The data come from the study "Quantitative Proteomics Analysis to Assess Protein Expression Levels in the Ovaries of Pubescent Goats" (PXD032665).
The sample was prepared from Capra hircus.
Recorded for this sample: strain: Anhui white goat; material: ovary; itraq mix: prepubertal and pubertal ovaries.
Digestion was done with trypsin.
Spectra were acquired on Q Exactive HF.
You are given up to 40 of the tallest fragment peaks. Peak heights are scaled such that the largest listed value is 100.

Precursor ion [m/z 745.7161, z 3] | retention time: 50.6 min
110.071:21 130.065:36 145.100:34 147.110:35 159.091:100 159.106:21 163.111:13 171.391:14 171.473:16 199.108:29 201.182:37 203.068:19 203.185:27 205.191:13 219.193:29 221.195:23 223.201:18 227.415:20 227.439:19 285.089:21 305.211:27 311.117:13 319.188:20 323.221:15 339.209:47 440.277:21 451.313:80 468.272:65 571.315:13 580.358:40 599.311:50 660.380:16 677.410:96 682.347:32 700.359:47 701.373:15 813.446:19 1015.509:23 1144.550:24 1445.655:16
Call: [iTRAQ8plex]-YMTISDEWDIPEK[iTRAQ8plex]
Estimated confidence: very high
Chemical formula: C87[13C]14H155N21[15N]2O31S
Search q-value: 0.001
Protein: Eukaryotic translation initiation factor 3 subunit B (EIF3B, A0A452E278)
Measured neutral mass: 2234.126 Da
Order not shown by the fragments: S5-D6, W8-D9
Assignments:
* 159.091 = immonium W
* 677.410 = y3
* 451.313 = y1
* 468.272 = b1
* 599.311 = b2
* 339.209 = y3++
* 700.359 = b3
* 580.358 = y2
* 682.347 = b3-H2O
* 305.211 = intact tag
* 1144.550 = b7
* 1015.509 = b6
* 440.277 = a1
* 813.446 = b4
* 1445.655 = b9
* 660.380 = y3-NH3
* 571.315 = a2